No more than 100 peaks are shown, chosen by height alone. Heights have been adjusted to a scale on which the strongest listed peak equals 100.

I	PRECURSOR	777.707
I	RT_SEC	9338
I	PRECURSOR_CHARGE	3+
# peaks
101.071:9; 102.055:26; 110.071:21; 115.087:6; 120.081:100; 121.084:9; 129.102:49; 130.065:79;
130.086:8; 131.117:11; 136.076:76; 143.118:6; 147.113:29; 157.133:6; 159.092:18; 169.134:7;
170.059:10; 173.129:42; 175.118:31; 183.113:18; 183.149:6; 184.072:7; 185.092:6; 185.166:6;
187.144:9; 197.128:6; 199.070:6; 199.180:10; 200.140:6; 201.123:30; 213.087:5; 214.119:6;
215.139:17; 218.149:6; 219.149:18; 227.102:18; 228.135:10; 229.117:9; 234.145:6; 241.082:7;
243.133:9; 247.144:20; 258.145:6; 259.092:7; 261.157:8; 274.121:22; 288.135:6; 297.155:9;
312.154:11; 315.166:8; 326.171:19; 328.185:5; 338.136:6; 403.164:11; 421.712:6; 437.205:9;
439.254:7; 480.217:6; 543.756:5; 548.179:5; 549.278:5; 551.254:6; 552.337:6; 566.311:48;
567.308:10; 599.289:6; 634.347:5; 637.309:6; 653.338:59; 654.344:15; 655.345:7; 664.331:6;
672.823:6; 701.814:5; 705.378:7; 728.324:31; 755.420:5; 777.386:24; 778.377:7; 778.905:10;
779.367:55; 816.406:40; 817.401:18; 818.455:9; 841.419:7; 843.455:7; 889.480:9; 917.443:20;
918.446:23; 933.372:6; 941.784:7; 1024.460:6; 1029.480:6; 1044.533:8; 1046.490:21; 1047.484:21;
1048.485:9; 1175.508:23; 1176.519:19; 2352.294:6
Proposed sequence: LC[Carbamidomethyl]EPEVLNSLEETYSPFFR at M+1 (90%)
Modifications: carbamidomethylation on C2
Organism: Homo sapiens
Residues whose order the peaks leave open: L1-C2, P4-V6, N8-E11, P16-F18
Interpreted peaks: y1+ at 175.118, y4+ at 566.311, y5+ at 653.338, y6+ at 816.406, y7+ at 917.443, y8+ at 1046.490, b2+ at 274.121, b3+ at 403.164, b6+ at 728.324, b7+ at 841.419, y4-NH3+ at 549.278, y8-NH3+ at 1029.480, b9-H2O+ at 1024.460, int. LNS-H2O at 297.155, int. LNS at 315.166, int. PEV at 326.171, int. PEVL at 439.254, imm(E) at 102.055, imm(F) at 120.081, imm(Y) at 136.076, imm(F) isotope at 121.084, y5+ isotope at 654.344, y5+ 2nd isotope at 655.345, y7+ isotope at 918.446

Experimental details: Sample from Homo sapiens. The sample: strain: primary erythroid progenitor (CFU-E) cells; material: whole cell lysate; clinical group: healthy donor; treatment: unstimulated, growth factor deprived; method: label-free LC-MS/MS, Q Exactive. The protease used was trypsin. Dissociation method: HCD.